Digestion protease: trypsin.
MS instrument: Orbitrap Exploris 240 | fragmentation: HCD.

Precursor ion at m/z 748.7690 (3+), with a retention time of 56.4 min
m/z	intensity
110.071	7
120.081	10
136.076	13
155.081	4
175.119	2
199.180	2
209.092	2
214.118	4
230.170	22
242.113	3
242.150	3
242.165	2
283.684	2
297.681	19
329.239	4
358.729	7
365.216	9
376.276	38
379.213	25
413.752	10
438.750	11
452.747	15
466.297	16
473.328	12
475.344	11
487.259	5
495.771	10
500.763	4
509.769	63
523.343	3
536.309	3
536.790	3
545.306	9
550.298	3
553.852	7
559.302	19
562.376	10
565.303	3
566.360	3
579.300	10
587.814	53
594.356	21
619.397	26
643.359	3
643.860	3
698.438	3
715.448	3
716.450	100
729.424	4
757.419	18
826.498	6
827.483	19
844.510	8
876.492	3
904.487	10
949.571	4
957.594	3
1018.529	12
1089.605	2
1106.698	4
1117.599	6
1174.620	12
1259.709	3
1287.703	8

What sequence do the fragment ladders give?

In neutral form, the 3+ precursor at m/z 748.7690 has a mass of 2243.285 Da.

The y series is read from the C-terminus and starts from water plus a proton (19.018):
y1 376.276: +357.258 = K(+229.16)
y2 475.344: +99.068 = V
y3 562.376: +87.032 = S
y4 619.397: +57.021 = G
y5 716.450: +97.053 = P
y6 844.510: +128.060 = Q
y7 957.594: +113.084 = L/I
MH+ minus the last y ion: 1286.70 = a stretch of undetermined residues

b ions, from the N-terminus, starting at a proton (1.007):
b1 329.239: +328.232 = V with the terminal +229.16
b2 466.297: +137.058 = H
b3 594.356: +128.059 = Q
b4 757.419: +163.063 = Y
b5 904.487: +147.068 = F
b6 1018.529: +114.042 = N
b7 1117.599: +99.070 = V
b8 1174.620: +57.021 = G
b9 1287.703: +113.083 = L/I

Match = (tmt)-VHQYFNVGLIQPGSVK(tmt), mass (calc.) = 2243.283 Da. The masses do not tell L from I, so that choice is not read from the ladders.

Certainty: 99%
Ion assignments:
immonium H 110.071
immonium F 120.081
immonium Y 136.076
int PG 155.081
int NV 214.118
cleaved tag 230.170
int PGS 242.113
int IQ 242.150
b3(2+) 297.681
b1 329.239
y5(2+) 358.729
y1 376.276
b4(2+) 379.213
y6-H2O(2+) 413.752
b5(2+) 452.747
b2 466.297
y2 475.344
b6-H2O(2+) 500.763
b6(2+) 509.769
b7-H2O(2+) 550.298
b7(2+) 559.302
y3 562.376
a3 566.360
b8-NH3(2+) 579.300
b8(2+) 587.814
b3 594.356
y4 619.397
y5-H2O 698.438
y5 716.450
a4 729.424
b4 757.419
y6-H2O 826.498
y6-NH3 827.483
y6 844.510
a5 876.492
b5 904.487
y7 957.594
b6 1018.529
a7 1089.605
b7 1117.599
b8 1174.620
a9 1259.709
b9 1287.703